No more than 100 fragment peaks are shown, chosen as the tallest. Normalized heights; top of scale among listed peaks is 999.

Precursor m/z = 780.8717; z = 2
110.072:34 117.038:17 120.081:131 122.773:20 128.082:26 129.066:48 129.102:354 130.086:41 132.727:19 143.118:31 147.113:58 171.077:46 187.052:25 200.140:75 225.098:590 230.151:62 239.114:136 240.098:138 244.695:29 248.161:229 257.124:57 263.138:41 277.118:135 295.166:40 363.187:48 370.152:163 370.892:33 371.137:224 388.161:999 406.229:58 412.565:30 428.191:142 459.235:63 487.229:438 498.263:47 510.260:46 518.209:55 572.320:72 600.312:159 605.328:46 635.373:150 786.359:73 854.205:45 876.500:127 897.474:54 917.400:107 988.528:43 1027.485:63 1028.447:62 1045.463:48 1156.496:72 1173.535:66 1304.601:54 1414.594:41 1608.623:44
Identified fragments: {"y1+ +K": 147.113, "y4+ +TSA": 406.229, "y6+ +TK": 635.373, "y8+ +FD": 897.474, "b2+ +QQ": 257.124, "b3+ +M": 388.161, "y1-H2O+": 129.102, "y1-NH3+": 130.086, "y2-H2O+": 200.140, "b2-H2O+": 239.114, "b2-NH3+": 240.098, "b3-H2O+": 370.152, "b3-NH3+": 371.137, "b4-NH3+": 518.209, "imm. F": 120.081}
Rank 1: QQMFEFDTKTSAK - firm, 99%
Modifications: none; Molecular formula: C68H105N17O23S; Calculated monoisotopic mass: 1559.7290 Da; Precursor mass error: -0.1 ppm; Intensity explained: 44%; Backbone bonds with an ion: 6 of 12; From protein: Ubiquitin carboxyl-terminal hydrolase isozyme L5 (UCHL5, Q9Y5K5); Taxon: Homo sapiens; Measured neutral mass: 1559.729 Da; Order not shown by the fragments: F4-E5, F6-D7, T8-K9, T10-A12

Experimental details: Source species: Homo sapiens. Proteolysis: trypsin. The spectra were recorded with HCD fragmentation.